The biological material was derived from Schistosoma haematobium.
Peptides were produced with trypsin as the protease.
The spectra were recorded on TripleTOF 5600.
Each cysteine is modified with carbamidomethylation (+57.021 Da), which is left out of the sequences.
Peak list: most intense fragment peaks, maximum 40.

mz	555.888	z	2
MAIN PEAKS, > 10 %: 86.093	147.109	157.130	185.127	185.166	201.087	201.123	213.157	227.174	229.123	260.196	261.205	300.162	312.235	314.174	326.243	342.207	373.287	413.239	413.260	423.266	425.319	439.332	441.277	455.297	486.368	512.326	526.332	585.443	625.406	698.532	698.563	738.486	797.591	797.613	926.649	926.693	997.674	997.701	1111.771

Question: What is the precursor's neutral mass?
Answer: (m/z − 1.00728) × 2 = 1109.761 Da.

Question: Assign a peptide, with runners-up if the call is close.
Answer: IAEVLVILIK, 0.99

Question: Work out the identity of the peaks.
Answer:
86.093 a1
147.109 y1
157.130 a2
185.127 b2
201.087 AE internal
201.123 EV-CO internal
227.174 IL internal
229.123 EV internal
260.196 y2
300.162 AEV internal
312.235 VLV internal
314.174 b3
326.243 LVI internal
342.207 EVL internal
373.287 y3
413.239 b4
425.319 VLVI internal
439.332 LVIL internal
441.277 EVLV internal
455.297 y8-NH3 2+
486.368 y4
526.332 b5
585.443 y5
625.406 b6
698.532 y6
738.486 b7
797.591 y7
926.649 y8
997.674 y9